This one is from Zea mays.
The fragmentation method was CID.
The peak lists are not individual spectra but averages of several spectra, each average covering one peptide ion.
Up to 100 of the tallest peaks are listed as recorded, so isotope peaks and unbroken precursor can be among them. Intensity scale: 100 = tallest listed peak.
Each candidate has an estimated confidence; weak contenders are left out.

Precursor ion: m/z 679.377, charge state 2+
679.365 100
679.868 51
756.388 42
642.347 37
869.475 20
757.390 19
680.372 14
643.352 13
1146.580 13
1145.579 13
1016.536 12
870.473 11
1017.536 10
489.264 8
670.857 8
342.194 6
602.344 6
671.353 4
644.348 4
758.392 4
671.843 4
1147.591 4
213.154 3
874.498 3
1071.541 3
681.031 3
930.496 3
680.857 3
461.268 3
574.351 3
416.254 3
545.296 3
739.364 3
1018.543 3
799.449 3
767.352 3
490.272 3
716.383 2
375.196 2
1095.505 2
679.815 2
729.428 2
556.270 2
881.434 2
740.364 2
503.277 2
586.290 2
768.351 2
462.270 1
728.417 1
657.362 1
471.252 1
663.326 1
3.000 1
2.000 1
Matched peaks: 679.37 is precursor 2+ | 679.87 is precursor 2+ isotope | 756.39 is y6 | 642.35 is y5 | 869.48 is y7 | 757.39 is y6 isotope | 680.37 is precursor 2+ 2nd isotope | 643.35 is y5 isotope | 1146.58 is y9 isotope | 1145.58 is y9 | 1016.54 is y8 | 870.47 is y7 isotope | 1017.54 is y8 isotope | 489.26 is b4 | 670.86 is precursor-NH3 2+ | 342.19 is b3 | 602.34 is b5 | 671.35 is precursor-NH3 2+ isotope | 644.35 is y5 2nd isotope | 758.39 is y6 2nd isotope | 671.84 is precursor-NH3 2+ 2nd isotope | 1147.59 is y9 2nd isotope | 213.15 is b2 | 461.27 is a4 | 574.35 is a5 | 416.25 is y3 | 545.30 is y4 | 739.36 is y6-NH3 | 1018.54 is y8 2nd isotope | 490.27 is b4 isotope | 716.38 is b6 | 375.20 is internal FLN | 740.36 is y6-NH3 isotope | 503.28 is internal LEFL | 462.27 is a4 isotope | 471.25 is b4-H2O
Best candidate: VLEFLNPELQR
Certainty: 99%
Formula: C62H100N16O18 | Theoretical neutral mass: 1356.7402 Da | Matched intensity: 92% | Stretches of unproven order: V1-L2, L9-R11